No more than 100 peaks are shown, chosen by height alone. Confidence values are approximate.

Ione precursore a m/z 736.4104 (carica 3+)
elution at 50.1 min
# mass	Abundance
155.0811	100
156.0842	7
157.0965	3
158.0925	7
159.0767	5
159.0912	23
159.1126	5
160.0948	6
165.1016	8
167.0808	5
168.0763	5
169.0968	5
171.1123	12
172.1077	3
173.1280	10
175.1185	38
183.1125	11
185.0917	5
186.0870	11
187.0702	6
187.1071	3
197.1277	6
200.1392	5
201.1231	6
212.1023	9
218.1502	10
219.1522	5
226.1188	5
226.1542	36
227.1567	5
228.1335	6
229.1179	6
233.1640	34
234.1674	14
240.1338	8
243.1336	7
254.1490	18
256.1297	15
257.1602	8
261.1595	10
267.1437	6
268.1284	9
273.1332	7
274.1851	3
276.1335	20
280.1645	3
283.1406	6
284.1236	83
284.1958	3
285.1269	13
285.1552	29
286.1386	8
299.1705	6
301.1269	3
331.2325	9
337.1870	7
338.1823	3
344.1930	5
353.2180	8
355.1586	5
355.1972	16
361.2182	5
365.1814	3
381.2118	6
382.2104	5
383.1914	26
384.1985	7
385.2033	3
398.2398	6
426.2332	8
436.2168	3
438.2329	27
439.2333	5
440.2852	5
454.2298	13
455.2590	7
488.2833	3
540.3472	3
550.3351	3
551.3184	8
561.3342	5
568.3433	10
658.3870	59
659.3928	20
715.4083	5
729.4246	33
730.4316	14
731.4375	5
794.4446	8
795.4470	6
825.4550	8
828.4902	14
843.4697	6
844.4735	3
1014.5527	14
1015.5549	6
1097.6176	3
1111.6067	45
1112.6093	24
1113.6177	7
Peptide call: QGVIGLFQPGVPGEVAPSLSVR
Confidence in the match: 99%
Close rivals: none
Modified residues: none; Elemental formula: C100H163N27O29; Calculated mass: 2206.2110 Da; Bond coverage: 16 of 21; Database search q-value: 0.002
Fragment matches:
284.1236  internal PGE
658.3870  y6
1111.6067  y11
175.1185  y1
729.4246  y7
285.1552  b3
438.2329  b5-NH3
383.1914  internal VPGE
1112.6093  y11 13C
659.3928  y6 13C
254.1490  internal PGV
355.1972  internal VAPS
256.1297  internal APS
828.4902  y8
1014.5527  y10
730.4316  y7 13C
285.1269  internal PGE 13C
454.2298  internal PGEVA
186.0870  b2
568.3433  b6
268.1284  b3-NH3
257.1602  a3
551.3184  b6-NH3
286.1386  internal GEV
825.4550  b8-H2O
158.0925  a2
1113.6177  y11 13C2
455.2590  b5
384.1985  internal VPGE 13C
283.1406  internal QPG
398.2398  b4
843.4697  b8
267.1437  b3-H2O
381.2118  b4-NH3
1015.5549  y10 13C
382.2104  internal QPGV
168.0763  b2-H2O
439.2333  b5-NH3 13C
715.4083  b7
561.3342  y5
361.2182  y3
344.1930  y3-NH3
731.4375  y7 13C2
550.3351  b6-H2O
385.2033  internal VPGE 13C2
844.4735  b8 13C
540.3472  a6
284.1958  internal IGL
172.1077  y3-H2O²⁺
274.1851  y2

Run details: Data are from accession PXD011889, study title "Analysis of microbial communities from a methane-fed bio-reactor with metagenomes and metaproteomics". The sample: organism: bioreactor microbial community (Methylocystis, Pseudoxanthomonas, Meiothermus); treatment: methane with selenate as electron acceptor. For digestion, trypsin was used. Acquisition: HCD on Q Exactive Plus.